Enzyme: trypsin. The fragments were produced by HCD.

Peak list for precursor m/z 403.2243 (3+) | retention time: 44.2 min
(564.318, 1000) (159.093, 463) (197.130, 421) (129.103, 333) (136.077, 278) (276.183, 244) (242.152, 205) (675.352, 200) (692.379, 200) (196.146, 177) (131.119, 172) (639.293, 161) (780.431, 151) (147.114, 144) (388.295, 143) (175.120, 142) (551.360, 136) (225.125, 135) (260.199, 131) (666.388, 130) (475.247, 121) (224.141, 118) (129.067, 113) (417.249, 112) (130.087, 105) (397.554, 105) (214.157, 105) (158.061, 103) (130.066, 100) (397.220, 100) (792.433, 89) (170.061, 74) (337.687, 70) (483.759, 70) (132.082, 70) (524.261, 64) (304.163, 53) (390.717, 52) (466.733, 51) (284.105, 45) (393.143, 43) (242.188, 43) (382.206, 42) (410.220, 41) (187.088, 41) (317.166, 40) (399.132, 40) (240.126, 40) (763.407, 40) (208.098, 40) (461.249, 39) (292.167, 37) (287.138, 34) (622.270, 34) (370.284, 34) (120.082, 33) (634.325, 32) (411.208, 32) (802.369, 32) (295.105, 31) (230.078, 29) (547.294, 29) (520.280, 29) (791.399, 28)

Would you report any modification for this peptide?
No reportable modification.

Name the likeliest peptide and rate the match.
#1 QIWNDYKLK	0.99

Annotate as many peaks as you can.
y1: 147.114
y2: 260.199
y3: 388.295
y4: 551.360
y4++: 276.183
y5: 666.388
y6: 780.431
y6++: 390.717
y7++: 483.759
b2: 242.152
y1-H2O: 129.103
y1-NH3: 130.087
y2-H2O: 242.188
y3-H2O: 370.284
y6-NH3: 763.407
y6-NH3++: 382.206
y7-NH3++: 475.247
b2-H2O: 224.141
b2-NH3: 225.125
b3-H2O: 410.220
b3-NH3: 411.208
b4-H2O: 524.261
b5-H2O: 639.293
a2: 214.157
precursor-H2O+++: 397.220
internal-ND: 230.078
internal-YK: 292.167
internal-NDY: 393.143
internal-DYKL: 520.280
immonium Y: 136.077
immonium W: 159.093
precursor-H2O+++ 13C: 397.554

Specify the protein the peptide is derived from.
Neuronal acetylcholine receptor subunit alpha-3 (CHRNA3, P32297), residues 89 to 97.

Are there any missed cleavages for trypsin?
The chain stayed uncut after K7, which makes 1.

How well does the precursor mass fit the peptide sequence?
Expected m/z 403.2205; deviation +9.4 ppm.